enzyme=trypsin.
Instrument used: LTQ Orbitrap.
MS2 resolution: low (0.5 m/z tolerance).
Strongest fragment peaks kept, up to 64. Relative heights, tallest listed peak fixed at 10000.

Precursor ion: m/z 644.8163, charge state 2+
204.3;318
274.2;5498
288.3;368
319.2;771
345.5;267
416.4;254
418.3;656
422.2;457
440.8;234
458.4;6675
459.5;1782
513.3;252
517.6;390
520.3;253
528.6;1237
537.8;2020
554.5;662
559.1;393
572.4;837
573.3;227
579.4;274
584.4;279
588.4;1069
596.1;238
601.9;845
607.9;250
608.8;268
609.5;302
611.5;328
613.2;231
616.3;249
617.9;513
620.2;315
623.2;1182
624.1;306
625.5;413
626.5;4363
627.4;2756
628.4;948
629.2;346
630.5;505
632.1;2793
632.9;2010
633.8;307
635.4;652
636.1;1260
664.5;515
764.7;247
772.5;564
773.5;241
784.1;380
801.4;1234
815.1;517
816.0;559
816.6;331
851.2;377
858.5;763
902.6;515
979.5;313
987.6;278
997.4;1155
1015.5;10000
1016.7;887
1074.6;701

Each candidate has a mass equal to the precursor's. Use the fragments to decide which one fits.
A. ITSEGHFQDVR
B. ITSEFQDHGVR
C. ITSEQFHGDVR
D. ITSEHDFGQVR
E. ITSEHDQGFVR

Choose A, ITSEGHFQDVR. How many b and y ions does each candidate match? 12 for A, 7 for B, 9 for C, 8 for D and 7 for E.

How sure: near certain, 99%
Labelled peaks:
y_6	801.4
y_7	858.5
y_9	1074.6
y_9^2+	537.8
y_10^2+	588.4
b_7	772.5
b_9	1015.5
b_9-H2O	997.4
y_2 or a_3	274.2
p-H2O^2+	636.1
b_7 isotope	773.5
b_9 isotope	1016.7